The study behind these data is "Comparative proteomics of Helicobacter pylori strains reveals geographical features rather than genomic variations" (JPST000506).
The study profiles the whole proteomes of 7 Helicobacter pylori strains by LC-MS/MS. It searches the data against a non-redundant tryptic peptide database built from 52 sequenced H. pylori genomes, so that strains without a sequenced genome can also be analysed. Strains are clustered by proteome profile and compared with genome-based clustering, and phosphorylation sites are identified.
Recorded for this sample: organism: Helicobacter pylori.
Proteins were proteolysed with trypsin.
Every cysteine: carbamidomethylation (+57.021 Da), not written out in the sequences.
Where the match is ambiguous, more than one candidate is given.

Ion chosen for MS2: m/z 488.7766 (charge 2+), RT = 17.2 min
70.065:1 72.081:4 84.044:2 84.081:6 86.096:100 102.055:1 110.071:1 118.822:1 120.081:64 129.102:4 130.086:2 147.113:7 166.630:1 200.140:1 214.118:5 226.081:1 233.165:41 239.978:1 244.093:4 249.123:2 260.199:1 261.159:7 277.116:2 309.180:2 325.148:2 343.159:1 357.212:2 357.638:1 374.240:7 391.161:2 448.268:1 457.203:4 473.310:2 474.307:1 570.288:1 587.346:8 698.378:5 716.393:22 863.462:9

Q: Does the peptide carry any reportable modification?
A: No, none.

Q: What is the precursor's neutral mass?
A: (m/z − 1.00728) × 2 = 975.539 Da.

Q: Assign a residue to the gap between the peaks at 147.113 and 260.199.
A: The gap amounts to 113.086; the matching residue is leucine or isoleucine (L/I) at residue mass 113.084.

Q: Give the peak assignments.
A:
147.113  y1
260.199  y2
374.240  y3
473.310  y4
587.346  y5
716.393  y6
863.462  y7
261.159  b2
129.102  y1-H2O
130.086  y1-NH3
357.212  y3-NH3
698.378  y6-H2O
233.165  a2
214.118  int NV
226.081  int EN-H2O
244.093  int EN
249.123  int FE-CO
277.116  int FE
325.148  int ENV-H2O
343.159  int ENV
391.161  int FEN
457.203  int ENVN
72.081  V immonium
84.044  E-H2O immonium
84.081  K-NH3 immonium
86.096  L/I immonium
102.055  E immonium
120.081  F immonium

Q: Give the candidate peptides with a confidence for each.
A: LFENVNIK - very strong, 99%

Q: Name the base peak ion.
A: The m/z 86.096 peak is L/I immonium, meaning the immonium ion of leucine or isoleucine.

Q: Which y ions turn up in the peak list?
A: y1, y2, y3, y4, y5, y6 and y7.

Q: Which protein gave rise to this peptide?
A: Probable ATP-binding protein YbiT (B0X41_02660, A0AB36KGP9, Helicobacter pylori), residues 16 to 23; number of other genes with the same peptide: 33.